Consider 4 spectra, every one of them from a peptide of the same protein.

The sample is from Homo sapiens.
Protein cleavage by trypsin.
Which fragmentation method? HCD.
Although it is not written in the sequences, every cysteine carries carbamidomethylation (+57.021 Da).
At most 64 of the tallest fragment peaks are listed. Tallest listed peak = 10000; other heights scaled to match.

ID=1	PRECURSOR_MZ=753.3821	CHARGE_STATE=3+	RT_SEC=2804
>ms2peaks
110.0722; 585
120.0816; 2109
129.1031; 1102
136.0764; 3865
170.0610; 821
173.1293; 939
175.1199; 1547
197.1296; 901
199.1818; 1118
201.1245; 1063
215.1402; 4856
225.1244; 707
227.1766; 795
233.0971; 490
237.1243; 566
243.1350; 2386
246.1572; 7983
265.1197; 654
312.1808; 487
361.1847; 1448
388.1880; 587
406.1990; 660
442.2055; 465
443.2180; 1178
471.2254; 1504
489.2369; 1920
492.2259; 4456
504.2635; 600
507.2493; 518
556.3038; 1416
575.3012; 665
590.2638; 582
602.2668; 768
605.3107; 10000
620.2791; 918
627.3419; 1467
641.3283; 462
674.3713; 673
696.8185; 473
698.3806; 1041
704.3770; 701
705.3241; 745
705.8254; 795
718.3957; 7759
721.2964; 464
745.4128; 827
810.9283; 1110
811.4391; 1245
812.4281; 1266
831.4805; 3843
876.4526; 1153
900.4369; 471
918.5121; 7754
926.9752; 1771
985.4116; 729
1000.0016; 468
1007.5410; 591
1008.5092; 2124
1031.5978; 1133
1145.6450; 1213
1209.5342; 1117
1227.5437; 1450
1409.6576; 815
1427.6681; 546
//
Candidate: ELYTMMTDKNISLIIMDAR - 0.99
Fragment annotation: 175.1199 y1+, 246.1572 y2+, 361.1847 y3+, 492.2259 y4+, 605.3107 y5+, 718.3957 y6+, 831.4805 y7+, 918.5121 y8+, 1031.5978 y9+, 1145.6450 y10+, 745.4128 y13++, 810.9283 y14++, 876.4526 y15++, 926.9752 y16++, 1008.5092 y17++, 243.1350 b2+, 406.1990 b3+, 507.2493 b4+, 985.4116 b8+, 1227.5437 b10+, 1427.6681 b12+, 1000.0016 y17-NH3++, 225.1244 b2-H2O+, 388.1880 b3-H2O+, 489.2369 b4-H2O+, 620.2791 b5-H2O+, 1209.5342 b10-H2O+, 1409.6576 b12-H2O+, 705.3241 b12-H2O++, 705.8254 b12-NH3++, 215.1402 a2+, 173.1293 int. IS-CO, 199.1818 int. LI-CO, 201.1245 int. IS, 227.1766 int. LI, 233.0971 int. TM, 237.1243 int. YT-CO, 265.1197 int. YT, 136.0764 Y immonium

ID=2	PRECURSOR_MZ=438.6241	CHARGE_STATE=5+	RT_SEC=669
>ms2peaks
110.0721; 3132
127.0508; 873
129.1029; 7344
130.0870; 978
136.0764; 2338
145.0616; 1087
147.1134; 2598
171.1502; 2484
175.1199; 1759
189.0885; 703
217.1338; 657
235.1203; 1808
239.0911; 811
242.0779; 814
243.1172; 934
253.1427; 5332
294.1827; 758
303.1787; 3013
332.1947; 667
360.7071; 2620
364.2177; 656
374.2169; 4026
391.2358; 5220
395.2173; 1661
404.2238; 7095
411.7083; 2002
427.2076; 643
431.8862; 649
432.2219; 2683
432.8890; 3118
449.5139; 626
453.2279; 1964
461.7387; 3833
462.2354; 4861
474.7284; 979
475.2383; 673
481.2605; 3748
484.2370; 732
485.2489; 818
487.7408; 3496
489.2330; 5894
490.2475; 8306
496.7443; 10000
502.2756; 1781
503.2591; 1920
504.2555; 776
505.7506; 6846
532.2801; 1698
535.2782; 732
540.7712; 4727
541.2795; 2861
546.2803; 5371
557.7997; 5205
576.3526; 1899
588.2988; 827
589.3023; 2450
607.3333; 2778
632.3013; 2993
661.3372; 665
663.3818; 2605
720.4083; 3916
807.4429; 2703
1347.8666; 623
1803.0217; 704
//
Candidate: KSTGDVPHTSVTGDSGSGKPFK - 0.99
Fragment annotation: 147.1134 y1+, 294.1827 y2+, 391.2358 y3+, 576.3526 y5+, 663.3818 y6+, 332.1947 y6++, 720.4083 y7+, 360.7071 y7++, 807.4429 y8+, 404.2238 y8++, 461.7387 y9++, 490.2475 y10++, 540.7712 y11++, 489.2330 b5+, 588.2988 b6+, 411.7083 b8++, 462.2354 b9++, 505.7506 b10++, 129.1029 y1-H2O+, 130.0870 y1-NH3+, 395.2173 y8-H2O++, 453.2279 b9-H2O++, 496.7443 b10-H2O++, 546.2803 b11-H2O++, 127.0508 int. SG-H2O, 145.0616 int. SG, 189.0885 int. ST, 235.1203 int. PH, 110.0721 H immonium

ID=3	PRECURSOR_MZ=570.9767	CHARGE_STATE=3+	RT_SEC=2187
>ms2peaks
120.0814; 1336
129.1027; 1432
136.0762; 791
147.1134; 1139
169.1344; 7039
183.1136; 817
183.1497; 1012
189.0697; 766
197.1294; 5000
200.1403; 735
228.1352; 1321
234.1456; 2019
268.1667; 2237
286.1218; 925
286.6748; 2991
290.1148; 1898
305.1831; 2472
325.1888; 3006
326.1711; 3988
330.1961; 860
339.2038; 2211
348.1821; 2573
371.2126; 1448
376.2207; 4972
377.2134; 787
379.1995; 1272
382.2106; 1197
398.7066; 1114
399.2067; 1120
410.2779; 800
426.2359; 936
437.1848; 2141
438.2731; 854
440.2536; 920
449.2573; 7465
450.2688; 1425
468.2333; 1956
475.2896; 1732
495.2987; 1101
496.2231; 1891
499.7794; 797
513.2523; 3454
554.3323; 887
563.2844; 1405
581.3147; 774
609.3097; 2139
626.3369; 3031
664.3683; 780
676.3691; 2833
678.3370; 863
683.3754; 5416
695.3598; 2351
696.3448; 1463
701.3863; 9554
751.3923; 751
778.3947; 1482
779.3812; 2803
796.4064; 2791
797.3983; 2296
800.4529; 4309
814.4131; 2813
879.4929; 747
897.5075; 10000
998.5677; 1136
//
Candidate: MGPLNISTPVEPVAASK - 0.99
Fragment annotation: 147.1134 y1+, 234.1456 y2+, 305.1831 y3+, 376.2207 y4+, 475.2896 y5+, 286.6748 y6++, 701.3863 y7+, 800.4529 y8+, 897.5075 y9+, 449.2573 y9++, 499.7794 y10++, 189.0697 b2+, 286.1218 b3+, 399.2067 b4+, 513.2523 b5+, 626.3369 b6+, 814.4131 b8+, 129.1027 y1-H2O+, 554.3323 y6-H2O+, 683.3754 y7-H2O+, 879.4929 y9-H2O+, 440.2536 y9-H2O++, 496.2231 b5-NH3+, 609.3097 b6-NH3+, 695.3598 b7-H2O+, 696.3448 b7-NH3+, 796.4064 b8-H2O+, 371.2126 a4+, 169.1344 int. PV-CO, 197.1294 int. PV, 200.1403 int. LN-CO, 228.1352 int. LN, 268.1667 int. GPL, 325.1888 int. PLN, 326.1711 int. PVE, 339.2038 int. PVAA, 382.2106 int. GPLN, 426.2359 int. PVAAS, 438.2731 int. PLNI

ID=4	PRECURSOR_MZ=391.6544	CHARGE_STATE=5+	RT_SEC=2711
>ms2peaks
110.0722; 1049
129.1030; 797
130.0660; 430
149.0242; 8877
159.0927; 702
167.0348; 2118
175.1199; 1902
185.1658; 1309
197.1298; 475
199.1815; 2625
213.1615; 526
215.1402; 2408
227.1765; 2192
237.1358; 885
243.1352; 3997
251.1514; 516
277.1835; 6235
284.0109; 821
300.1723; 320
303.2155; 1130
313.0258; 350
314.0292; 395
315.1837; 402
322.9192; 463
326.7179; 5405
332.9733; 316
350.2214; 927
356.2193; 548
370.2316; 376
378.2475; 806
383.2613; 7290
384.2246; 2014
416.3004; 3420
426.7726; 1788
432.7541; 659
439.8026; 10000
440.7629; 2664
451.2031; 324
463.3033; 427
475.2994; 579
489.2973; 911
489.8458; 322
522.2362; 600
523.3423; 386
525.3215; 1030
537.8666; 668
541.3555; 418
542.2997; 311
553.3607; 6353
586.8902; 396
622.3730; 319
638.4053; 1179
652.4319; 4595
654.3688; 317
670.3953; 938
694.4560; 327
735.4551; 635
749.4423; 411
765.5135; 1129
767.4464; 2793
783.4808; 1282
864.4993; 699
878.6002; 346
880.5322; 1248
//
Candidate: IEIWKLPPVLLVHLKR - 0.99
Fragment annotation: 175.1199 y1+, 303.2155 y2+, 416.3004 y3+, 553.3607 y4+, 277.1835 y4++, 652.4319 y5+, 326.7179 y5++, 765.5135 y6+, 383.2613 y6++, 878.6002 y7+, 439.8026 y7++, 537.8666 y9++, 243.1352 b2+, 356.2193 b3+, 542.2997 b4+, 670.3953 b5+, 783.4808 b6+, 880.5322 b7+, 489.2973 b8++, 215.1402 a2+, 185.1658 int. VL-CO, 197.1298 int. PV, 199.1815 int. LL-CO, 213.1615 int. VL, 227.1765 int. LL, 237.1358 int. VH, 251.1514 int. HL, 300.1723 int. IW, 315.1837 int. WK, 350.2214 int. LVH, 463.3033 int. LLVH, 525.3215 int. WKLP, 541.3555 int. IWKL, 110.0722 H immonium, 159.0927 W immonium

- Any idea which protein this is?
  Ubiquitin carboxyl-terminal hydrolase 8 (USP8, P40818).

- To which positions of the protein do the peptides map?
  ELYTMMTDKNISLIIMDAR (187-205), MGPLNISTPVEPVAASK (372-388), KSTGDVPHTSVTGDSGSGKPFK (583-604), IEIWKLPPVLLVHLKR (998-1013).

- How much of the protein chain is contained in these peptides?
  The coverage comes to 74 of 1118 residues, or 7%.